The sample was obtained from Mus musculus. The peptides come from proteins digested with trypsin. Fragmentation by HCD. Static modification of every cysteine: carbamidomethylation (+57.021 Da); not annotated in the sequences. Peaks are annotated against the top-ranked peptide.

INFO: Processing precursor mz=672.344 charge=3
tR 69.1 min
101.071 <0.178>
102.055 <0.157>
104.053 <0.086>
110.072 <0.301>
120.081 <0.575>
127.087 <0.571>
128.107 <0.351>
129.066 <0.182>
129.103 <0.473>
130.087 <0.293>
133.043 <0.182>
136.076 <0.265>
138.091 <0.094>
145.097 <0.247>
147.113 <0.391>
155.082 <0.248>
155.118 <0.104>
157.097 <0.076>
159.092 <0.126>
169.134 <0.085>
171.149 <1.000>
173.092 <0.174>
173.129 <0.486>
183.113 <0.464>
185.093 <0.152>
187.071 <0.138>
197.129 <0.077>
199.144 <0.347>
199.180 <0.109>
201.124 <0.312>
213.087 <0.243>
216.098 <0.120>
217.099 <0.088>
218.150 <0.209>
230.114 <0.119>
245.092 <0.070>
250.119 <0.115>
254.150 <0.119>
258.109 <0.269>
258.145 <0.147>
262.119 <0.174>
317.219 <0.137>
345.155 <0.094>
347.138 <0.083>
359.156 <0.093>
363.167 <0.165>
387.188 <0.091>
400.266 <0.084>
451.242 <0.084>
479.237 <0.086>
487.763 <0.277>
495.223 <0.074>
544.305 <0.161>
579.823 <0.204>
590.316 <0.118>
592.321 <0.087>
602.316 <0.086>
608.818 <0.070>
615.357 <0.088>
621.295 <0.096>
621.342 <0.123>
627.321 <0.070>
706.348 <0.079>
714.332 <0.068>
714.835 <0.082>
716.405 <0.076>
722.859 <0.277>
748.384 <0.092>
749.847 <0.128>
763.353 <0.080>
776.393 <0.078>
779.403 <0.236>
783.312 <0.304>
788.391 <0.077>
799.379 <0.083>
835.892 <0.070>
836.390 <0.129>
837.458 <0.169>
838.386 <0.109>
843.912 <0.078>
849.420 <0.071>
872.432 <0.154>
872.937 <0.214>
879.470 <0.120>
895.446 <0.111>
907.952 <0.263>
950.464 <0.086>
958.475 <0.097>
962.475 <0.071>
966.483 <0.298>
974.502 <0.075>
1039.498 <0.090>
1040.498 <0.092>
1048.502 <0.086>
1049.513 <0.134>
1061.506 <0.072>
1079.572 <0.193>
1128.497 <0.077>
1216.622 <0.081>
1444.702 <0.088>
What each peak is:
147.11  y1 +K
218.15  y2 +A
317.22  y3 +V
748.38  y6 +RCD
895.45  y7 +F
966.48  y8 +A
1079.57  y9 +L
1216.62  y10 +H
608.82  y10^2
1444.70  y13 +GGN
722.86  y13^2
779.40  y14^2 +L
872.43  y16^2 +GE
907.95  y17^2 +A
958.48  y18^2 +T
201.12  b2 +VT
129.10  y1-18
130.09  y1-17
183.11  b2-18
254.15  b3-18
173.13  a2
230.11  internal-TAG
258.11  internal-AGE
359.16  internal-TAGE
102.06  immonium E
110.07  immonium H
120.08  immonium F
133.04  immonium C(cam)
872.94  y16^2 M+1
ID: VTAGELGGNHLAFRCDVAK
How sure: high, 99%
Bonds covered: 13 of 18
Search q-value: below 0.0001
From protein: 3-oxoacyl-[acyl-carrier-protein] reductase (Cbr4, Q91VT4)
Residues: 41-59
Taxon: Mus musculus
Neutral mass: 2014.010 Da